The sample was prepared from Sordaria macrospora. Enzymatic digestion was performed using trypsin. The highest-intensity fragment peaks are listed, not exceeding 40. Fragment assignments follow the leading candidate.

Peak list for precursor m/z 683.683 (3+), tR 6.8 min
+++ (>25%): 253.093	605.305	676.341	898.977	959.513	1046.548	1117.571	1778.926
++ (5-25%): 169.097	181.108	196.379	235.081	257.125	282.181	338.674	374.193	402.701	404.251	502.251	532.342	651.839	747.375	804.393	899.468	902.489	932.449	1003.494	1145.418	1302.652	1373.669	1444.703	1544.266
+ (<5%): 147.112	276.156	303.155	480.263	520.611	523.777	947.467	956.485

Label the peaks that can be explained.
147.112 y1 +K; 276.156 y2 +E; 404.251 y3 +K; 532.342 y4 +K; 902.489 y8; 959.513 y9 +G; 480.263 y9(2+); 1046.548 y10 +S; 523.777 y10(2+); 1117.571 y11 +A; 1302.652 y13 +GQ; 651.839 y13(2+); 898.977 y19(2+); 956.485 y20(2+) +D; 253.093 b2 +HD; 605.305 b6; 303.155 b6(2+); 676.341 b7 +A; 338.674 b7(2+); 747.375 b8 +A; 374.193 b8(2+); 804.393 b9 +G; 402.701 b9(2+); 932.449 b10 +Q; 1003.494 b11 +A; 502.251 b11(2+); 1778.926 y19-H2O; 235.081 b2-H2O; 169.097 internal-PA; 257.125 internal-AGQ; 282.181 internal-PAL

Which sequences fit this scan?
HDPALAAAGQASGPSADKKEK, near certain

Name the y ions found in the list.
y1, y2, y3, y4, y8, y9, y10, y11, y13, y19 and y20.

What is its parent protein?
diacylglycerol O-acyltransferase (SMACR_04324, A0A8S9A6D7), residues 49 to 69.

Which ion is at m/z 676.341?
m/z: 676.341 | Ion: b7 | Description: the first 7 residues (HDPALAA), charge 1+

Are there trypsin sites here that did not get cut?
Yes; the enzyme missed 2, after K18 and K19.